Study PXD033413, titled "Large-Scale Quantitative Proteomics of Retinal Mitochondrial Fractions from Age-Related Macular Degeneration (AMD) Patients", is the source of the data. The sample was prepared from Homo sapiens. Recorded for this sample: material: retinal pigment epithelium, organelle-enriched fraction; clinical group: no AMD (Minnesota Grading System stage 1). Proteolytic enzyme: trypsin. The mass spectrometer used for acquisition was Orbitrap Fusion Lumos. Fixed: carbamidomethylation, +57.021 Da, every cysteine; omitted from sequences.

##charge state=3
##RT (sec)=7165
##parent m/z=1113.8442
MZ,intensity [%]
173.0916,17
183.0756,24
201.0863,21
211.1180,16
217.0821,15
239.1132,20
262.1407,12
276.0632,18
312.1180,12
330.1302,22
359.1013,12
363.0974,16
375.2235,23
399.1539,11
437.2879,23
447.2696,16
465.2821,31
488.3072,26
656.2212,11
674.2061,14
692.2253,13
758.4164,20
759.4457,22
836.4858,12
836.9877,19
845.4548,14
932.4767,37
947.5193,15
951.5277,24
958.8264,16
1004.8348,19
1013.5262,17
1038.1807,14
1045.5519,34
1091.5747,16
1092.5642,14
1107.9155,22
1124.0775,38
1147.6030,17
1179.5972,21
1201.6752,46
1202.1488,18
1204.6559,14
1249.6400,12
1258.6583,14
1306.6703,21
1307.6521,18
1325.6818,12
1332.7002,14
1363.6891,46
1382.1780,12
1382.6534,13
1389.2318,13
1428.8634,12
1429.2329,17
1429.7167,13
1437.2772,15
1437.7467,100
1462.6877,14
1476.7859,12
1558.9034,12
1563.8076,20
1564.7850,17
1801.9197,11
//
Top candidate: EAESCDCLQGFQLTHSLGGGTGSGMGTLLIS[Formyl]K, 45%; or EAESCDCLQGFQLTHSLGGGTGSGMGTLLLS[Formyl]K, 45%
Neutral mass: 3338.511 Da
Assignments under the best match:
y2 262.14
y3 375.22
y4 488.31
y9 947.52
y11 1091.57
y13 1249.64
y14 1306.67
y15 1363.69
y16 1476.79
y17 1563.81
y19 1801.92
y23++ 1124.08
y27++ 1382.18
b2 201.09
b3 330.13
b6 692.23
y21-NH3++ 1013.53
y24-NH3++ 1179.60
b2-H2O 183.08
b3-H2O 312.12
b4-H2O 399.15
b6-H2O 674.21
a2 173.09
SCD internal 363.10